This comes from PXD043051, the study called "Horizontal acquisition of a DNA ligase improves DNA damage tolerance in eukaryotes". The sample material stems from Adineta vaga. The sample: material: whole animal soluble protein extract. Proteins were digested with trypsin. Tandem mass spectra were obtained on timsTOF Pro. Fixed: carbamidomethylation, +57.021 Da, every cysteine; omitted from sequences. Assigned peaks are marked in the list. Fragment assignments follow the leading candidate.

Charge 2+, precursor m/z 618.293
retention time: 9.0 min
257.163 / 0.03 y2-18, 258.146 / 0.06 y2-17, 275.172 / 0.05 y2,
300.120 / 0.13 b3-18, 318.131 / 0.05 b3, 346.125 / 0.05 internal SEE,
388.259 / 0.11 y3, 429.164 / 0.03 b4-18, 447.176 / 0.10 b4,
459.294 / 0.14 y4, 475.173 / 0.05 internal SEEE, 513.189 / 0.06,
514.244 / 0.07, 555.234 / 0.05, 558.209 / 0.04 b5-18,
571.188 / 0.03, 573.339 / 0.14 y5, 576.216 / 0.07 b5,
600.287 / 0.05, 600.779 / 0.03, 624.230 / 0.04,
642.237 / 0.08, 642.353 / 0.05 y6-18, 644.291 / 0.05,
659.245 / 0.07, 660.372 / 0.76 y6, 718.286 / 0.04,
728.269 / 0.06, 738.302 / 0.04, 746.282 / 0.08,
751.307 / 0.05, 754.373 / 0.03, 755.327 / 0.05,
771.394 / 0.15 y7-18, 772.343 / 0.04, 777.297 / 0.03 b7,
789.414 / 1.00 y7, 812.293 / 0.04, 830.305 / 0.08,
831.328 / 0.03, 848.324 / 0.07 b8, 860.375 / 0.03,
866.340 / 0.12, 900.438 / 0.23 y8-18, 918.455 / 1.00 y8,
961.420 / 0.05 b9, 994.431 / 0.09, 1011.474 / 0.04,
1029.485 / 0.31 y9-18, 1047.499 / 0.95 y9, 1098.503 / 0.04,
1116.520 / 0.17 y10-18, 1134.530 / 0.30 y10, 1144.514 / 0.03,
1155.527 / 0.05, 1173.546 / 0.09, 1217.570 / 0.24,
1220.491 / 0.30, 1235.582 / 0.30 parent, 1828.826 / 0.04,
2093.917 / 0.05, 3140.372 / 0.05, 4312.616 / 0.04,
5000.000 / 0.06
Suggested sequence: TSEEESNALQK - 0.99
Modifications: none
Molecular formula: C49H82N14O23
Calculated monoisotopic mass: 1234.5677 Da
Intensity explained: 74%
Bonds covered: 9 of 10
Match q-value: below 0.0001
Precursor neutral mass: 1234.571 Da
Order not shown by the fragments: Q10-K11